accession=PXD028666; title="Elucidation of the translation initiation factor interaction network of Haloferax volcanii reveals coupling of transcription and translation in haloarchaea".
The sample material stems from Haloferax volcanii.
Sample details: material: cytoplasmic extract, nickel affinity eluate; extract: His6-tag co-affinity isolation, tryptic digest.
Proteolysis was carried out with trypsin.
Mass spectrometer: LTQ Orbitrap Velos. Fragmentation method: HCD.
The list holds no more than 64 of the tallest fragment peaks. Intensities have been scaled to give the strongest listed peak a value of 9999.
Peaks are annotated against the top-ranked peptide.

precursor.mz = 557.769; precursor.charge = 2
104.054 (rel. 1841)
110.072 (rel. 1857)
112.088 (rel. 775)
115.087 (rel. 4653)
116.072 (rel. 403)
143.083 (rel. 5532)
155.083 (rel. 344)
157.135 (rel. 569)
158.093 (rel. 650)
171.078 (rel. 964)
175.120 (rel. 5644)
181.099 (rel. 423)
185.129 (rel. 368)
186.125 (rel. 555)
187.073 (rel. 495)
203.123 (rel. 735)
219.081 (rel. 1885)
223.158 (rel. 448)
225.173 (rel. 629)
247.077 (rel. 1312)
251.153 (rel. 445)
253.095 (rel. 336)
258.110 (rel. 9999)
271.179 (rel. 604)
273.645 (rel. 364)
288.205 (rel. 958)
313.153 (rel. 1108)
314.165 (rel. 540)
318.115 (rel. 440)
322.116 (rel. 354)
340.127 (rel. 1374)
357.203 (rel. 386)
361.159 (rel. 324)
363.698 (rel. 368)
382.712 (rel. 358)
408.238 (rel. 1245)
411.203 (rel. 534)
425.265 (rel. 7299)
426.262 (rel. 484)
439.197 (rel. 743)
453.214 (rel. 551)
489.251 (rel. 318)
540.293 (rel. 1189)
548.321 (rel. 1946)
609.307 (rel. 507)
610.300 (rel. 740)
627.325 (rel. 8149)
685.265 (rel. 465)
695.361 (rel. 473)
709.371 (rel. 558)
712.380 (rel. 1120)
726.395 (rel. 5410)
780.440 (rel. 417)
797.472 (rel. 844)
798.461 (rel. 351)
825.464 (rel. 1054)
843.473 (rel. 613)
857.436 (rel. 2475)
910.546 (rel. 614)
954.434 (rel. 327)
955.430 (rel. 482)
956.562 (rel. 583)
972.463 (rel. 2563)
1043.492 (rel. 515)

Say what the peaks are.
m/z 175.120: y1 +R
m/z 288.205: y2 +I
m/z 425.265: y3 +H
m/z 540.293: y4 +D
m/z 627.325: y5 +S
m/z 314.165: y5^2+
m/z 726.395: y6 +V
m/z 363.698: y6^2+
m/z 857.436: y7 +M
m/z 972.463: y8 +D
m/z 1043.492: y9 +A
m/z 143.083: b2 +AA
m/z 258.110: b3 +D
m/z 158.093: y1-NH3
m/z 271.179: y2-NH3
m/z 408.238: y3-NH3
m/z 610.300: y5-NH3
m/z 709.371: y6-NH3
m/z 955.430: y8-NH3
m/z 115.087: a2
m/z 187.073: internal-AD
m/z 219.081: internal-DM-CO
m/z 223.158: internal-HI-CO
m/z 247.077: internal-DM
m/z 251.153: internal-HI
m/z 253.095: internal-DH
m/z 318.115: internal-ADM
m/z 322.116: internal-SDH-H2O
m/z 340.127: internal-SDH
m/z 439.197: internal-VSDH
m/z 453.214: internal-SDHI
m/z 104.054: imm M
m/z 110.072: imm H
m/z 112.088: imm R-NH3

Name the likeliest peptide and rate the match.
AADMVSDHIR
Conf.: 0.99

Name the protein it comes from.
DNA polymerase sliding clamp (pcn, D0VWY8), residues 144 to 153.

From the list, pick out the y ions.
y1, y2, y3, y4, y5, y6, y7, y8 and y9.